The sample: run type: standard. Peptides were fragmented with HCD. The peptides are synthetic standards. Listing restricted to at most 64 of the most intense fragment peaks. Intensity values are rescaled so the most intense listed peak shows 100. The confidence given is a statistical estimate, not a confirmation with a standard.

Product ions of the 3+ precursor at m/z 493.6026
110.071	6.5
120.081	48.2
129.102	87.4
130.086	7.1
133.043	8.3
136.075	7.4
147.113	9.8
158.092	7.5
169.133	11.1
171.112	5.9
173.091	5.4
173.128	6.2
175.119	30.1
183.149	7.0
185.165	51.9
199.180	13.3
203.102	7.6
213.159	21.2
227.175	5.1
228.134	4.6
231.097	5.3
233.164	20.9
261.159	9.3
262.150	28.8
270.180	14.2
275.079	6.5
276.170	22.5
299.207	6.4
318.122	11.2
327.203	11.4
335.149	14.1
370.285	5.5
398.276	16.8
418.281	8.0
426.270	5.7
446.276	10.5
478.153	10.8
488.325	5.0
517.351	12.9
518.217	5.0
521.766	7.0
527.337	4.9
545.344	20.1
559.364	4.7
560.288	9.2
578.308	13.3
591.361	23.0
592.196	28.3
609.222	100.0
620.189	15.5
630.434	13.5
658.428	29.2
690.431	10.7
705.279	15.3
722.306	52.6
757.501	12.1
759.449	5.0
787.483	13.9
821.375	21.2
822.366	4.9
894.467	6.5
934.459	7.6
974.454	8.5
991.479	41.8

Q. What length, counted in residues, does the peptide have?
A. 12 residues in total.

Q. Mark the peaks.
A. y1 +R = 175.12, y2 +C[Carbamidomethyl] = 335.15, y4 +NC[Carbamidomethyl] = 609.22, y5 +L = 722.31, y6 +V = 821.38, y7 +L = 934.46, y8 +G = 991.48, y9^2 +K = 560.29, b2 +VL = 213.16, b4 +FK = 488.33, b5 +G = 545.34, b6 +L = 658.43, b7 +V = 757.50, y1-NH3 = 158.09, y2-NH3 = 318.12, y3-NH3 = 478.15, y4-NH3 = 592.20, y5-NH3 = 705.28, y8-NH3 = 974.45, b5-H2O = 527.34, a2 = 185.17, a5 = 517.35, a6 = 630.43, internal-GL = 171.11, internal-LN = 228.13, internal-LF-CO = 233.16, internal-LF = 261.16, internal-GLV = 270.18, internal-NC[Carbamidomethyl] = 275.08, internal-FK = 276.17, internal-KGL = 299.21, internal-VLN = 327.20, internal-KGLV = 398.28, internal-LFKG = 446.28, imm F = 120.08, imm C(cam) = 133.04

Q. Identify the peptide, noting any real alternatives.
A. VLFKGLVLNC[Carbamidomethyl]C[Carbamidomethyl]R
Assignment confidence: almost certain

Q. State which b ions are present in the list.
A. b2, b4, b5, b6 and b7.